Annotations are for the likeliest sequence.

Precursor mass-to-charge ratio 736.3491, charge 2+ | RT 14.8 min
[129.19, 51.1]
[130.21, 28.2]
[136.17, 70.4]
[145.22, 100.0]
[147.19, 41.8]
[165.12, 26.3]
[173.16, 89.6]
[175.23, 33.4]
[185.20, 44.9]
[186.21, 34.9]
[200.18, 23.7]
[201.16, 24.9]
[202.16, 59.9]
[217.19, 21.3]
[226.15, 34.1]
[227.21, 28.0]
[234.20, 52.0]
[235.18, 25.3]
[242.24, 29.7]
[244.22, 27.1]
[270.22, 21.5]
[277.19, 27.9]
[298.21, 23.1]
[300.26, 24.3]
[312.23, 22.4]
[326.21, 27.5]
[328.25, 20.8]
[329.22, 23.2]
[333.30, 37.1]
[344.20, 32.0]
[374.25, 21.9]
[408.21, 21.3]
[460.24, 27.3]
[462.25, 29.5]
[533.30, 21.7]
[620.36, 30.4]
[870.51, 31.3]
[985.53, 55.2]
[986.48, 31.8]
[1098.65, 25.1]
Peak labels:
y1-H2O+: 129.19
imm(Y): 136.17
a2+: 145.22
y1+: 147.19
b2+: 173.16
y2-NH3+: 217.19
y2+: 234.20
b3-H2O+: 242.24
y3+: 333.30
b4+: 374.25
y4+: 462.25
y5+: 533.30
y6+: 620.36
y8+: 870.51
y9+: 985.53
y9+ M+1: 986.48
y10+: 1098.65
Proposed peptide: TASNIDSYSAEVSK
Reliability: 99%
Mods: none | Elemental formula: C61H98N16O26 | Calculated monoisotopic mass: 1470.6838 Da | Mass error: -0.1 ppm | Explained intensity: 53% | Bonds covered: 10 of 13 | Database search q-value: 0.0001 | Source protein: Serine/arginine repetitive matrix protein 1 isoform X1 (LOC726726, A0A7M7MKC1) | Protein positions: 147-160 | Species: Apis mellifera | Precursor neutral mass: 1470.684 Da | Residues whose order the peaks leave open: T1-A2, S3-N4, S7-Y8

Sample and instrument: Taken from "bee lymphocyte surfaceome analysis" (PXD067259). Taxon: Apis mellifera. Conditions of this sample: material: hemocytes; extract: cell-surface tryptic shaving peptides. Cleaved with trypsin. How were the spectra acquired? On Orbitrap Exploris 240, using HCD. Fragment m/z values are accurate only to about 0.5.